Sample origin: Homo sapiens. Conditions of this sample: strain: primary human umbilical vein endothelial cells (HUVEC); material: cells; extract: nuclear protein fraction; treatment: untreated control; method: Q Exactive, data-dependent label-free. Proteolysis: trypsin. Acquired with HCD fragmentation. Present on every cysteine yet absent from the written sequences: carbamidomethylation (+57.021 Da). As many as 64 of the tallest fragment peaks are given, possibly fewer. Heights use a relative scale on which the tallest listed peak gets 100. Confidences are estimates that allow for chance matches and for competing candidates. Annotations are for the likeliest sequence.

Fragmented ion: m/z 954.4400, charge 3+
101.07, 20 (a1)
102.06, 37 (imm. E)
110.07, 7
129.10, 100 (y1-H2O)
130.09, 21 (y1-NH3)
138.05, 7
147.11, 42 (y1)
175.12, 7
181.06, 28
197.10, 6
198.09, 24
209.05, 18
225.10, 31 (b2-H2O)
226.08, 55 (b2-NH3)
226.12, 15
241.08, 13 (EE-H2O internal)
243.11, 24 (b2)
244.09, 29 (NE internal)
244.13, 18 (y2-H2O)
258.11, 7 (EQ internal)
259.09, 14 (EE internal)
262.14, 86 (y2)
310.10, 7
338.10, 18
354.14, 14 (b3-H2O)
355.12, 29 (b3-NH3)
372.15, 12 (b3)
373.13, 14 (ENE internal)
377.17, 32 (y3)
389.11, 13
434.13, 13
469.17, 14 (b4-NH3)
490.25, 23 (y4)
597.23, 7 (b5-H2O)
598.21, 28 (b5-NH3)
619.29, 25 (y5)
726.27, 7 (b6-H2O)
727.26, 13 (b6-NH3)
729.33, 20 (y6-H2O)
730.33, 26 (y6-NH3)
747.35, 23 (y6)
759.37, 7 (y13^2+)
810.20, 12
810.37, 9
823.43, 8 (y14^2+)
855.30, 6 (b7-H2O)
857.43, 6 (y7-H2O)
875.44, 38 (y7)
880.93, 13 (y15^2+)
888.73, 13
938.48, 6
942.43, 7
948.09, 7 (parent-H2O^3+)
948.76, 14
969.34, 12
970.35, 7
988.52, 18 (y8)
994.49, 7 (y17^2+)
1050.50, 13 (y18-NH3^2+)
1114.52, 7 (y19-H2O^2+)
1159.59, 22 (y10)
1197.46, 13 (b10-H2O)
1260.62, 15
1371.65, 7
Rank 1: QNENEEENLDKEQTGNLKQELDDK as its M+1 isotope [good]
Modifications: none
Molecular formula: C115H186N34O51
Calculated mass: 2859.3006 Da
Explained intensity: 78%
Precursor neutral mass: 2860.298 Da (M+1 peak)
Residues whose order the peaks leave open: Q1-N2, N4-E7, N8-L9, E12-T14, G15-N16